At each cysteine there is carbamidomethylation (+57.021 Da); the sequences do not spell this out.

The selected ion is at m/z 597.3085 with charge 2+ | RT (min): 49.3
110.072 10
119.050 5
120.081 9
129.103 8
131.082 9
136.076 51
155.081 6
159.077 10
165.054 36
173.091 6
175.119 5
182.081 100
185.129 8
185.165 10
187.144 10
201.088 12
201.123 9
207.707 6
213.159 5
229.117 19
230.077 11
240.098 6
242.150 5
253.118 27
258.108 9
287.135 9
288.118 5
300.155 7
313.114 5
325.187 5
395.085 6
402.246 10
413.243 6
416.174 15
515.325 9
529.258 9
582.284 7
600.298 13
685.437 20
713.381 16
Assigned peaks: 182.08 (y1+ +Y); 253.12 (y2+ +A); 159.08 (b2+ +SA); 288.12 (b3+ +E); 416.17 (b4+ +Q); 529.26 (b5+ +I); 600.30 (b6+ +A); 713.38 (b7+ +L); 582.28 (b6-H2O+); 131.08 (a2+); 173.09 (int. AE-CO); 185.13 (int. IA); 185.17 (int. LV-CO); 201.09 (int. AE); 201.12 (int. VE-CO); 213.16 (int. LV); 229.12 (int. VE); 240.10 (int. EQ-H2O); 242.15 (int. QI); 258.11 (int. EQ); 300.16 (int. VEA); 136.08 (immonium Y)
Call: SAEQIALVEAY (prob. 0.99)
PTMs: none; Molecular formula: C53H84N12O19; Error: +4.1 ppm; Matched intensity: 67%; Backbone bonds with an ion: 8 of 10; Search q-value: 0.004; Measured neutral mass: 1192.602 Da; Specificity: one end was not made by the enzyme

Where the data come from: enzyme=trypsin. Instrument: Q Exactive, HCD.